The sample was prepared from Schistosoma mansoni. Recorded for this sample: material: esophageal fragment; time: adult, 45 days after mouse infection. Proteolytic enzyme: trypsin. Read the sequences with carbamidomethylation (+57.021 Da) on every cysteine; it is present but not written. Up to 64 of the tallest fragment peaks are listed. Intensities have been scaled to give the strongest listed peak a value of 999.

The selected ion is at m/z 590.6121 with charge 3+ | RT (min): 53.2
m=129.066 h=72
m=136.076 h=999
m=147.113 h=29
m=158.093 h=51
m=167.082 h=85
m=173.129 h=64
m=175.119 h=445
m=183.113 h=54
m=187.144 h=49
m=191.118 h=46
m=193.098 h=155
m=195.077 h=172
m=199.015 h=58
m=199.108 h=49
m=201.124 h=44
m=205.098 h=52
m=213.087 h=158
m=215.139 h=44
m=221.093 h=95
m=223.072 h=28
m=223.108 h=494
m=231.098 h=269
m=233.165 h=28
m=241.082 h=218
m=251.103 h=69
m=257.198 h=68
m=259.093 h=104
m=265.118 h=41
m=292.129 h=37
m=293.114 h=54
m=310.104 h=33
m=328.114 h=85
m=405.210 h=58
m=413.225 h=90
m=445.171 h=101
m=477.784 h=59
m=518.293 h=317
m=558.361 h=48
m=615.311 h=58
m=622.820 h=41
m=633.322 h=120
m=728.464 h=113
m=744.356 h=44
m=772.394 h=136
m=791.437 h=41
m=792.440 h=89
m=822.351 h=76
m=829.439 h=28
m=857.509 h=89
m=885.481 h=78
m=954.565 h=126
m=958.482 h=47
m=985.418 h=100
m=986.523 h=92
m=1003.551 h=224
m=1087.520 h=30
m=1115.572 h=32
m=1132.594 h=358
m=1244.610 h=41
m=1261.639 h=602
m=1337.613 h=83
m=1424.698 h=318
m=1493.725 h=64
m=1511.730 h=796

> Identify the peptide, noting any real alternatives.
EESYEETIRDLTER
Match confidence: very strong, 99%
Competing matches: none close

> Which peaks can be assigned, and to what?
136.076 -> Imm-Y, 158.093 -> y1-NH3, 175.119 -> y1, 187.144 -> int. TI-CO, 215.139 -> int. TI, 223.108 -> int. SY-CO, 231.098 -> a2, 241.082 -> b2-H2O, 251.103 -> int. SY, 259.093 -> b2, 265.118 -> int. YE-CO, 293.114 -> int. YE, 328.114 -> b3-H2O, 405.210 -> y3, 518.293 -> y4, 615.311 -> y5-H2O, 633.322 -> y5, 772.394 -> y6-NH3, 885.481 -> y7-NH3, 986.523 -> y8-NH3, 1003.551 -> y8, 1115.572 -> y9-NH3, 1132.594 -> y9, 1244.610 -> y10-NH3, 1261.639 -> y10, 1424.698 -> y11, 1493.725 -> y12-H2O, 1511.730 -> y12
Likely co-fragmented peptide: LNPEGLVQLAK, charge 2, m/z 591.35; its peaks: 147.113 -> y1, 558.361 -> y5, 728.464 -> y7, 857.509 -> y8, 954.565 -> y9